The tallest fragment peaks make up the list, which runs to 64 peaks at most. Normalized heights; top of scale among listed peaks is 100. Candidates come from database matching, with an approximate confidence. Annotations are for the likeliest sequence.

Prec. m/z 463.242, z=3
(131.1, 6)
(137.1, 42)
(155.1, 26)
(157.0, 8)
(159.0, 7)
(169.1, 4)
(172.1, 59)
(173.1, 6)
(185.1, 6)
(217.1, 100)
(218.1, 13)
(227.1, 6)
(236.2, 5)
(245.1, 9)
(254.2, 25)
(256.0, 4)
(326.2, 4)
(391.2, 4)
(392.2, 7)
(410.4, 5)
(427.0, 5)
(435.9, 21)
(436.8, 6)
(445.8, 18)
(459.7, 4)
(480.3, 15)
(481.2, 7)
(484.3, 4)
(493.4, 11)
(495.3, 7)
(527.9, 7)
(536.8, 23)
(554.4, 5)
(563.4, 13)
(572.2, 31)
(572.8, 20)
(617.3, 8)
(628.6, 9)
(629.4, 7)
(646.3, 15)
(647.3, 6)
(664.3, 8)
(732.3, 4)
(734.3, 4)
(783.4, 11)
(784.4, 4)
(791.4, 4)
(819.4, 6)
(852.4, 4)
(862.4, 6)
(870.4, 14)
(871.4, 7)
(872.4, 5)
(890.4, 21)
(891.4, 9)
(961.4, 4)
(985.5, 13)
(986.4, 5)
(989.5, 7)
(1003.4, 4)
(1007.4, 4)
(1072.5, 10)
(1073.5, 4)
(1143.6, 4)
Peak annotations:
137.1 y1-H2O
155.1 y1
217.1 a2
227.1 b2-H2O
236.2 y2-H2O
245.1 b2
254.2 y2
392.2 y6++
435.9 y7++
445.8 b8-H2O++
480.3 y4
493.4 y8++
536.8 y9++
563.4 y10-H2O++
572.2 y10++
617.3 b11++
628.6 y11++
646.3 y5
647.3 y5 13C
783.4 y6
784.4 y6 13C
852.4 y7-H2O
870.4 y7
871.4 y7 13C
890.4 b8-H2O
891.4 b8-H2O 13C
985.5 y8
986.4 y8 13C
1072.5 y9
1073.5 y9 13C
1143.6 y10
Hits:
1. MIASDSHR[Label:13C(6)15N(4)]PEVK[Label:13C(6)15N(2)]: 99%
Modifications: a heavy SILAC label on R8 and a heavy SILAC label on K12 | Formula: C45[13C]12H96N12[15N]6O19S | Calculated monoisotopic mass: 1386.7045 Da | Bond coverage: 10 of 11 | Source protein: Bcl-2-associated transcription factor 1 (BCLAF1, Q9NYF8) | Organism: Homo sapiens | Measured neutral mass: 1386.704 Da | Residues the ladder does not order: P9-E10

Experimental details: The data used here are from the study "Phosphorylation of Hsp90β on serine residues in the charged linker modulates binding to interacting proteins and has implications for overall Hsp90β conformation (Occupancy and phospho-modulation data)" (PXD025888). Sampled organism(s): Homo sapiens. These spectra were measured on Orbitrap Fusion. Fragment m/z values are accurate only to about 0.5.